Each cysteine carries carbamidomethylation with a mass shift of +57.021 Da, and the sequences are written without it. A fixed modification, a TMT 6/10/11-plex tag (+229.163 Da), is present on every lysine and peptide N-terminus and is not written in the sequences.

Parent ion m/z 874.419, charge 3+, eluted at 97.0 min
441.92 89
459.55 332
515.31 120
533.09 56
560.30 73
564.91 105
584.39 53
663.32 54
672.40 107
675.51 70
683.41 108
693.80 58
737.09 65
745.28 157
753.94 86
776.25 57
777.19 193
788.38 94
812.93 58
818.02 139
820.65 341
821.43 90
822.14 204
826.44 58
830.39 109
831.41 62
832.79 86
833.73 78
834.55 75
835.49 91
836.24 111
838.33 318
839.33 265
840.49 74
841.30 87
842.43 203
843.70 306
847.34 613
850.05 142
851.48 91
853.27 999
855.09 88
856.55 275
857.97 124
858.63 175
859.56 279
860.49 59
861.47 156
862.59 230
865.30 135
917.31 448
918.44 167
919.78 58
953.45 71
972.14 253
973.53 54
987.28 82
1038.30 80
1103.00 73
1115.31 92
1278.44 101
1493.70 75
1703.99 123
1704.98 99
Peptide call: SESPDHM[Oxidation]VSQYQQALEEIER, probability 0.99
Elemental formula: C107[13C]4H174N29[15N]O41S
Calculated mass: 2620.2278 Da
Backbone bonds with an ion: 12 of 19
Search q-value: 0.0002
Observed mass: 2620.235 Da
Order taken from the database: S1-S3, P4-D5, M7-V8, S9-Q10, I18-R20
Marked peaks: 441.92 [b6++] | 515.31 [b3-H2O or b7++] | 533.09 [b3] | 564.91 [b8++] | 663.32 [b10-H2O++] | 672.40 [b10++] | 675.51 [y5] | 745.28 [b5] | 753.94 [b11++] | 788.38 [y6] | 818.02 [b12++] | 842.43 [y7-NH3] | 859.56 [y7] | 860.49 [y7 iso1] | 861.47 [y14-H2O++] | 917.31 [b14++] | 987.28 [y8 or y16-H2O++] | 1038.30 [b16++] | 1103.00 [b17++] | 1278.44 [y10] | 1493.70 [y12]

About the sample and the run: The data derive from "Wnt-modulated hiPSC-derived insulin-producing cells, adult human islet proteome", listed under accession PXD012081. Sample source (organism): Homo sapiens. The digest was prepared with trypsin. For these measurements the instrument was Orbitrap Fusion and fragmentation was done by CID. Fragment masses are of low resolution, good to about 0.5 m/z.